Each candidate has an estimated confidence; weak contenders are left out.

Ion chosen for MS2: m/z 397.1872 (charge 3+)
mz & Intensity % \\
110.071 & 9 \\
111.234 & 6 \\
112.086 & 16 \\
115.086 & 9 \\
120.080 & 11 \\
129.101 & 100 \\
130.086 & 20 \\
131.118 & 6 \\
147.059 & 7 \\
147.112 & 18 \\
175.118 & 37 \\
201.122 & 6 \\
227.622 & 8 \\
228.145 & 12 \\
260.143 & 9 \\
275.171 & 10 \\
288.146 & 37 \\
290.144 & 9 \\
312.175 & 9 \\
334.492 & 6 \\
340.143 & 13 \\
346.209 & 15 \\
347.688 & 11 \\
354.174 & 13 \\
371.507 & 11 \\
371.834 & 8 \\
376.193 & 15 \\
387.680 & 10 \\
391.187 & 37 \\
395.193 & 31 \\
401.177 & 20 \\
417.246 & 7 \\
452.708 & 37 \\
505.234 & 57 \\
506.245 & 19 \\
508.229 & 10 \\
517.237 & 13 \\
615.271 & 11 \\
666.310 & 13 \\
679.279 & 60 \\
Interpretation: ERDVDREDR
ID confidence: 0.95
Other candidates: nothing close
Modified residues: none | Elemental formula: C45H76N18O20 | Theoretical neutral mass: 1188.5483 Da | Precursor error: -7.2 ppm | Share of listed intensity explained: 34% | Cleavages seen: 6 of 8 | Neutral mass: 1188.540 Da | Stretches of unproven order: V4-D5, R6-E7
Explained peaks: 175.118 [y1] | 290.144 [y2] | 288.146 [y4^2] | 395.193 [y6^2] | 452.708 [y7^2] | 354.174 [y8^3] | 401.177 [b3] | 615.271 [b5] | 508.229 [b8^2] | 391.187 [parent-H2O^3] | 112.086 [Imm-R-NH3]

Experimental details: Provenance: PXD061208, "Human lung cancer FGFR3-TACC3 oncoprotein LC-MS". The sample is from Homo sapiens. Experimental condition: strain: A549; material: cell lysate immunoprecipitate; extract: anti-FLAG immunoprecipitation. For digestion, trypsin was used. Recorded with HCD fragmentation (instrument: Orbitrap Exploris 480).